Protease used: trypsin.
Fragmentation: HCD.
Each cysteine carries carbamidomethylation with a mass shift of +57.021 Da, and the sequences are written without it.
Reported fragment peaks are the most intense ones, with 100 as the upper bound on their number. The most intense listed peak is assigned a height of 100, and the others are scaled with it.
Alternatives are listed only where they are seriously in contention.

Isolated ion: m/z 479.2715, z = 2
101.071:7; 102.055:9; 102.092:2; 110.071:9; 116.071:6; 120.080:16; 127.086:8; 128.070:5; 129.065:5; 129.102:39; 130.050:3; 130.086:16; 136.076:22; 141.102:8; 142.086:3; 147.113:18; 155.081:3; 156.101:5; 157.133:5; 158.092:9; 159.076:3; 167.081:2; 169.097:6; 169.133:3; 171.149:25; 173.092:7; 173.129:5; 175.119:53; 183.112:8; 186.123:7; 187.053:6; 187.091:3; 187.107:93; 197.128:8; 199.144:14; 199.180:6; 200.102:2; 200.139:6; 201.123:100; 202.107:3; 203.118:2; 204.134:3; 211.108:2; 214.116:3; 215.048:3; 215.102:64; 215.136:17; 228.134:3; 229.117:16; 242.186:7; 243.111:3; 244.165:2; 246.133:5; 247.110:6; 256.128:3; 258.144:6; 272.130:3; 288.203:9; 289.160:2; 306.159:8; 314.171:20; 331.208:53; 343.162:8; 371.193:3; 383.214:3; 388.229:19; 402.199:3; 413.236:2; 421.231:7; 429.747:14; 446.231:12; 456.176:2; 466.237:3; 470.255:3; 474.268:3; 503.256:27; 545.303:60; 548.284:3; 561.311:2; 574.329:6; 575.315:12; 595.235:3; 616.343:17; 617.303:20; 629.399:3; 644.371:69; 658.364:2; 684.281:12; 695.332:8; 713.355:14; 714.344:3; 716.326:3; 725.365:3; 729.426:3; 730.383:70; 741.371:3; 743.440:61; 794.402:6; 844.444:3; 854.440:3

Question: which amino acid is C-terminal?
R = arginine.

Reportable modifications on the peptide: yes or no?
Yes. Modification(s): deamidation on N1.

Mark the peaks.
175.119 (y1); 331.208 (y3); 446.231 (y4); 545.303 (y5); 644.371 (y6); 743.440 (y7); 215.102 (b2); 314.171 (b3); 413.236 (b4); 158.092 (y1-NH3); 187.107 (a2); 371.193 (internal VVDG)

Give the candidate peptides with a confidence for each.
N(deam)VVVVDGVR (prob. 99%)

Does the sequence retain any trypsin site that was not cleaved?
Count: 0.

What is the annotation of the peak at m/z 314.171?
m/z 314.171 is identified as b3, representing the first 3 residues (NVV), charge 1+.

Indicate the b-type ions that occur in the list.
b2, b3 and b4.

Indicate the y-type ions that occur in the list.
y1, y3, y4, y5, y6 and y7.